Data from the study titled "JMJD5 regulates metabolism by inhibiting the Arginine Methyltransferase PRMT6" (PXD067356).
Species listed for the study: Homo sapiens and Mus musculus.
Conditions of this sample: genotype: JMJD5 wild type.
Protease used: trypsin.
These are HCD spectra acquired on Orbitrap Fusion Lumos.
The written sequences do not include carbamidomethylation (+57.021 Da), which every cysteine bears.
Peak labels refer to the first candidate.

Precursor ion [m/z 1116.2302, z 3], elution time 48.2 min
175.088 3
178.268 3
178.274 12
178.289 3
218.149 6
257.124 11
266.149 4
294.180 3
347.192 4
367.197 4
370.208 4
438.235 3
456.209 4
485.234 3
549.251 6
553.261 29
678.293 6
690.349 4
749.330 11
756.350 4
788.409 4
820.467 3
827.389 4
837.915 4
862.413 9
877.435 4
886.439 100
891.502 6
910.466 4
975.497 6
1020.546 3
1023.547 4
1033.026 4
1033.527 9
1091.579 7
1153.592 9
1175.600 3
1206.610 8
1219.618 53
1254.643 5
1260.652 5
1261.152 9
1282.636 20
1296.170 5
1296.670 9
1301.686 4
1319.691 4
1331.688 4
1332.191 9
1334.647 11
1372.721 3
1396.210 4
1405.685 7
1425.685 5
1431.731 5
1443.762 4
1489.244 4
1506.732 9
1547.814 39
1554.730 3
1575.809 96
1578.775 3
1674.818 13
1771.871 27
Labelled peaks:
218.149  y2
347.192  y3
549.251  y5
678.293  y6
749.330  y7
862.413  y8
975.497  y9
1219.618  y11
1334.647  y12
1405.685  y13
1506.732  y14
1674.818  y16
837.915  y16++
1771.871  y17
886.439  y17++
1033.026  y20++
1175.600  y22++
1260.652  y24++
1296.170  y25++
1331.688  y26++
1396.210  y27++
1431.731  y28++
1489.244  y29++
257.124  b3
370.208  b4
485.234  b5
756.350  b8
827.389  b9
1153.592  b12
1282.636  b13
690.349  b14++
1575.809  b16
788.409  b16++
877.435  y17-H2O++
1254.643  a13
1547.814  a16
266.149  internal PPA
294.180  internal PPV
367.197  internal PPAT
438.235  internal PPATA
456.209  internal PATAD
553.261  internal PPATAD
1033.527  y20++ 13C
1261.152  y24++ 13C
1296.670  y25++ 13C
1332.191  y26++ 13C
Sequence: AGQLDAEAAGLREPPVPPATADPFLLAESDEAK
Match probability: 99%
Monoisotopic mass: 3345.6729 Da
Precursor mass error: -1.2 ppm
Matched intensity: 88%
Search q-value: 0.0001
Taxon: Homo sapiens
Residues the ladder does not order: A1-Q3, G10-L11, P15-V16, P18-A19, P23-F24, S29-D30, A32-K33